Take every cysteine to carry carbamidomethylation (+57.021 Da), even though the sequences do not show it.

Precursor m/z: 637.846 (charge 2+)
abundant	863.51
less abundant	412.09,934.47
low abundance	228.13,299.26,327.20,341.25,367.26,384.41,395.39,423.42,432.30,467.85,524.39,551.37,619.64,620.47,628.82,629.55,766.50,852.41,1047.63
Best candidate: INIAPGASQTFR (0.99)
Modifications: none
Formula: C56H91N17O17
Monoisotopic mass: 1273.6779 Da
Cleavages seen: 5 of 11
Precursor neutral mass: 1273.677 Da
Fragment ions: b2 (228.13) | b3 (341.25) | a4 (384.41) | b4 (412.09) | y3 (423.42) | y8++ (432.30) | y9++ (467.85) | y4 (551.37) | p-H2O++ (628.82) | b9 (852.41) | y8 (863.51) | y9 (934.47) | y10 (1047.63)

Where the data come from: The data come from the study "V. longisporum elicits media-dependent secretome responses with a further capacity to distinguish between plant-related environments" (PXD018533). The biological source of the sample is Verticillium longisporum. Sample details: strain: Vl43; material: culture supernatant (exoproteome); medium: simulated xylem medium; time: 4 days in test medium after 4 days pre-culture. Protease: trypsin. For these measurements the instrument was LTQ Orbitrap Velos and fragmentation was done by CID. Fragment tolerance: 0.5 m/z.